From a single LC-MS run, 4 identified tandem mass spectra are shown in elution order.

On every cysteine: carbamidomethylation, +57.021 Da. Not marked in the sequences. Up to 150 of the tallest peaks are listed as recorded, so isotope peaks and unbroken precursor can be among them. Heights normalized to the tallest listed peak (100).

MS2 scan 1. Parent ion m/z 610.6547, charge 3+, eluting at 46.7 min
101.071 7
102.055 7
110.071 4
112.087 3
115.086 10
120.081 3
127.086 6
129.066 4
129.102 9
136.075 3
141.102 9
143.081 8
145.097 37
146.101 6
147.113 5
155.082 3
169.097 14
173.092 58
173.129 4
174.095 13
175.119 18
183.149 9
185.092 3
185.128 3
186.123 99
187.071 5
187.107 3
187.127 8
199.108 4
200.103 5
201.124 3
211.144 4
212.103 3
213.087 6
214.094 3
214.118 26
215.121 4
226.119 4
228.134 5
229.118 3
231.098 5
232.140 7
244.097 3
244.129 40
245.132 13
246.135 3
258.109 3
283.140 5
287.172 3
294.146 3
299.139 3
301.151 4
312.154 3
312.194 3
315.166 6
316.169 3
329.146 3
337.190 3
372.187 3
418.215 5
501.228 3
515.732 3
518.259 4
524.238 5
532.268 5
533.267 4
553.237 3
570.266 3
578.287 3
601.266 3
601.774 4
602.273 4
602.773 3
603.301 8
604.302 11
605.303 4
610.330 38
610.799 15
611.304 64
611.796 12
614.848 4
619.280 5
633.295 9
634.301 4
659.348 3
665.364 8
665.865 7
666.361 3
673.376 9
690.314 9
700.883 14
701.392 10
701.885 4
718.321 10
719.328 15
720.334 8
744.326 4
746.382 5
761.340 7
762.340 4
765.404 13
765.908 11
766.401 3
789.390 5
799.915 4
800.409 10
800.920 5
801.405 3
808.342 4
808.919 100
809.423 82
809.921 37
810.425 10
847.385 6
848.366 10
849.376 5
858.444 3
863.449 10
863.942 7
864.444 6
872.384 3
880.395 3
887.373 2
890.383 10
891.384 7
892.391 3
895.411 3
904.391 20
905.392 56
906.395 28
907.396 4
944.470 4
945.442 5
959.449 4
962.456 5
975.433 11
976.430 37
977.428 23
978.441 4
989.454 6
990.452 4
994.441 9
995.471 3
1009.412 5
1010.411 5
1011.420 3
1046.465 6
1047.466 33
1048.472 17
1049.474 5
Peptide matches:
1. NVSEATAQKIDNEVRR: 90%
Modified residues: none
Calculated monoisotopic mass: 1828.9391 Da
Bonds covered: 7 of 15
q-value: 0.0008
Measured neutral mass: 1828.942 Da
Ion assignments: 101.071 (immonium Q), 102.055 (immonium E), 112.087 (immonium R-NH3), 175.119 (y1), 186.123 (a2), 187.127 (a2 iso1), 214.118 (b2), 215.121 (b2 iso1), 283.140 (b3-H2O), 301.151 (b3), 337.190 (y5++), 501.228 (b5), 602.273 (b6), 665.364 (y11++), 665.865 (y11++ iso1), 666.361 (y11++ iso2), 673.376 (y5), 700.883 (y12++), 765.404 (y13++), 765.908 (y13++ iso1), 799.915 (y14-H2O++), 800.409 (y14-NH3++), 808.919 (y14++), 809.423 (y14++ iso1), 809.921 (y14++ iso2), 810.425 (y14++ iso3)
Probably mixed in: TAAAGEDANWGR/2 at m/z 609.78, with 173.092 (b2), 232.140 (y2), 244.129 (b3), 315.166 (b4), 372.187 (b5), 418.215 (y3), 603.301 (y5), 718.321 (y6), 904.391 (y8), 1046.465 (y10)

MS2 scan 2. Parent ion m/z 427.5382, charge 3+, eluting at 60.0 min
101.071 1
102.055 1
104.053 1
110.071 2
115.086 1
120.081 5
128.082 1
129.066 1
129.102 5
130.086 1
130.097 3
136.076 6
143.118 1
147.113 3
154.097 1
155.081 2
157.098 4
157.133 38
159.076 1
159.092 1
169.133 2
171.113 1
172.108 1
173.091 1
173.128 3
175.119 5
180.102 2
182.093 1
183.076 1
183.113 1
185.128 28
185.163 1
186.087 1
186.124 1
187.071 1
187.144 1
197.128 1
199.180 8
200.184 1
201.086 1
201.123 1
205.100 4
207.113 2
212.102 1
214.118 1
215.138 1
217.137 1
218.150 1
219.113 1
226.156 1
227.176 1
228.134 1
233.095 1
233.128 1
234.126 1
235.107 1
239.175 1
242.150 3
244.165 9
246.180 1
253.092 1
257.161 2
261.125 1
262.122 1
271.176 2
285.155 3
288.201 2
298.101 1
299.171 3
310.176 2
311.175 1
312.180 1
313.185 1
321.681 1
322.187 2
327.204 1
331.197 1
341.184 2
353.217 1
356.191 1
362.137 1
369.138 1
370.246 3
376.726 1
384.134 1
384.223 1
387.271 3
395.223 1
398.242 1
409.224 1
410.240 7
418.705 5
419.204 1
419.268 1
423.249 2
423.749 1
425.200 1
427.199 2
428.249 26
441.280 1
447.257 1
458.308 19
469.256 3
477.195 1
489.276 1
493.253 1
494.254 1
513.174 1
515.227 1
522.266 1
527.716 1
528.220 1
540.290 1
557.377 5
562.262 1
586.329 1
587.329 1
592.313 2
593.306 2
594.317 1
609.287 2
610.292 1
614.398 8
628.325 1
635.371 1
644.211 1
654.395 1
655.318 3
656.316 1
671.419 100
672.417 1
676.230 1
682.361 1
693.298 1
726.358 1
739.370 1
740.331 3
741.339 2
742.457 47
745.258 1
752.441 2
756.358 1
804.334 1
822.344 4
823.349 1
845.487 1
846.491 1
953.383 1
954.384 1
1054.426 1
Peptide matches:
1. LITMEMHDYK: 90%
Modified residues: none
Calculated monoisotopic mass: 1279.5941 Da
Bonds covered: 8 of 9
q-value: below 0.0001
Measured neutral mass: 1279.593 Da
Ion assignments: 102.055 (immonium E), 104.053 (immonium M), 110.071 (immonium H), 129.102 (y1-H2O), 130.086 (y1-NH3), 136.076 (immonium Y), 147.113 (y1), 199.180 (a2), 200.184 (a2 iso1), 227.176 (b2), 310.176 (y2), 425.200 (y3), 477.195 (y7++), 527.716 (y8++), 528.220 (y8++ iso1), 562.262 (y4), 693.298 (y5), 804.334 (y6-H2O), 822.344 (y6), 823.349 (y6 iso1), 953.383 (y7), 954.384 (y7 iso1), 1054.426 (y8)
Probably mixed in: LAGGVAVIR/2 at m/z 428.27, with 175.119 (y1), 185.128 (b2), 242.150 (b3), 288.201 (y2), 299.171 (b4), 387.271 (y3), 398.242 (b5), 458.308 (y4), 557.377 (y5), 614.398 (y6), 671.419 (y7), 742.457 (y8)

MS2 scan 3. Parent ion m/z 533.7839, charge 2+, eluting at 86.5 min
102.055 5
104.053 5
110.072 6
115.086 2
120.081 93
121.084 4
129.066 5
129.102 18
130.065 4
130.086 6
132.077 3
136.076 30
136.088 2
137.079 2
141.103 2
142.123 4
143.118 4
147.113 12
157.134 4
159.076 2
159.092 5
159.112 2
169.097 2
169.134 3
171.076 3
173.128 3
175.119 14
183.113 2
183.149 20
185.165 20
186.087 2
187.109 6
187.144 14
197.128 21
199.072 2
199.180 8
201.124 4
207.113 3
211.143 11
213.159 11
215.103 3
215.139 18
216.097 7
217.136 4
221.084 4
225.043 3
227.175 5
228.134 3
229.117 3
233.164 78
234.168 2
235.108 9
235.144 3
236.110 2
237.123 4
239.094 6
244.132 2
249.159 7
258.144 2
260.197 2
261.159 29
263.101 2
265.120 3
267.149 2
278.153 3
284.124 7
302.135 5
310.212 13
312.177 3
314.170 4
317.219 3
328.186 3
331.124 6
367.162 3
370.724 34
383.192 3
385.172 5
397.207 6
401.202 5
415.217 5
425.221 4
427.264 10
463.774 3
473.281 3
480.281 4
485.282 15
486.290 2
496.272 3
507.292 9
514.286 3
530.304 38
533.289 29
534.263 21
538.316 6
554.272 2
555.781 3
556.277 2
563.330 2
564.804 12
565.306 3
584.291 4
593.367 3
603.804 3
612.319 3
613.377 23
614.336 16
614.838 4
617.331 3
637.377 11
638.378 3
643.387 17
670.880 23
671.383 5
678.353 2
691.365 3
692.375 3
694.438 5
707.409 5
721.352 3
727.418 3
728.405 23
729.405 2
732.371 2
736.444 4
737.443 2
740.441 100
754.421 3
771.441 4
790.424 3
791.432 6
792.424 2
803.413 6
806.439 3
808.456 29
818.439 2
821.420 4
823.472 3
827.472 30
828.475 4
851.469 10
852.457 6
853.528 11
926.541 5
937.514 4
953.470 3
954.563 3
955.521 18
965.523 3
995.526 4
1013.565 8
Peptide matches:
1. TNDVVLFMK: 90%
Modified residues: none
Calculated monoisotopic mass: 1065.5529 Da
Bonds covered: 7 of 8
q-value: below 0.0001
Measured neutral mass: 1065.553 Da
Ion assignments: 104.053 (immonium M), 120.081 (immonium F), 121.084 (immonium F iso1), 129.102 (y1-H2O), 130.086 (y1-NH3), 147.113 (y1), 199.072 (b2-NH3), 216.097 (b2), 278.153 (y2), 331.124 (b3), 425.221 (y3), 637.377 (y5), 638.378 (y5 iso1), 736.444 (y6), 737.443 (y6 iso1), 851.469 (y7), 965.523 (y8)
Probably mixed in: FIIVDSVVDKPNVR/3 at m/z 534.31, with 175.119 (y1), 261.159 (b2), 485.282 (y4), 613.377 (y5), 728.405 (y6), 827.472 (y7), 926.541 (y8)

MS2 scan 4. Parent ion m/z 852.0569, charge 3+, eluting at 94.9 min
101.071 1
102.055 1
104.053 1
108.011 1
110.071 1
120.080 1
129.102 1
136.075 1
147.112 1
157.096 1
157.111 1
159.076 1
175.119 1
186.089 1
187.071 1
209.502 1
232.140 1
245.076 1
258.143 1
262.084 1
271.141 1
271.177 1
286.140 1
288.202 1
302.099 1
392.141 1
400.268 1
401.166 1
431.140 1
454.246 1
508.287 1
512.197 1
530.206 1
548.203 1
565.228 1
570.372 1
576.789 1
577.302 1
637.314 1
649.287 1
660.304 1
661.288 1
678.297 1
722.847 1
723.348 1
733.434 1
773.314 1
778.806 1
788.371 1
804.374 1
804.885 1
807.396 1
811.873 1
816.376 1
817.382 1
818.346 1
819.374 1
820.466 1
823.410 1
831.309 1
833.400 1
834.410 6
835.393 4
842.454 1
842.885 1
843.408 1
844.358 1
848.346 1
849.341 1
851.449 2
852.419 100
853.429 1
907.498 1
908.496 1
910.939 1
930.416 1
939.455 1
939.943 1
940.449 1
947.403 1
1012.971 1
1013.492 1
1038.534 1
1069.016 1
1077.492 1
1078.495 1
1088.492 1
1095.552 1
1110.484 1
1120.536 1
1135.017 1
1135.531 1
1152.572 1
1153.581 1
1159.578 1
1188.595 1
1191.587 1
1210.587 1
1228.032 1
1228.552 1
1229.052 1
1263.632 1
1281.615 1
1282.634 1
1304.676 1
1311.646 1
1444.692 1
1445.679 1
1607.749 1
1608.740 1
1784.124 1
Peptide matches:
1. VGEDEFGNVYYEGGMSSYGLPKR: 99%
Modified residues: none
Calculated monoisotopic mass: 2553.1482 Da
Bonds covered: 20 of 22
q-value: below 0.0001
Measured neutral mass: 2553.149 Da
Ion assignments: 102.055 (immonium E), 104.053 (immonium M), 120.080 (immonium F), 129.102 (a2), 136.075 (immonium Y), 157.096 (b2), 175.119 (y1), 258.143 (a3), 271.141 (int GNV), 286.140 (b3), 302.099 (int GED), 400.268 (y3), 401.166 (b4), 431.140 (int GEDE), 454.246 (y8++), 512.197 (b5-H2O), 530.206 (b5), 570.372 (y5), 576.789 (y11++), 722.847 (y13++), 723.348 (y13++ iso1), 733.434 (y6), 804.374 (y14++), 820.466 (y7), 831.309 (b8-NH3), 848.346 (b8), 907.498 (y8), 908.496 (y8 iso1), 910.939 (y16++), 939.455 (y17++), 947.403 (b9), 1012.971 (y18++), 1038.534 (y9), 1077.492 (y19++), 1095.552 (y10), 1110.484 (b10), 1135.017 (y20++), 1152.572 (y11), 1153.581 (y11 iso1), 1228.032 (y22++), 1263.632 (y12-H2O), 1281.615 (y12), 1444.692 (y13), 1607.749 (y14), 1608.740 (y14 iso1)

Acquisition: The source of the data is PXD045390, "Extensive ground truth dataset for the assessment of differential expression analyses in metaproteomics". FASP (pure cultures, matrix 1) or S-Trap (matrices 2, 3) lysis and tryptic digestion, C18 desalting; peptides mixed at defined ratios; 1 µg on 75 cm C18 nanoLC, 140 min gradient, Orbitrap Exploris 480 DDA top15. Proteins were subjected to digestion with trypsin. How were the spectra acquired? On Orbitrap Exploris 480, using HCD.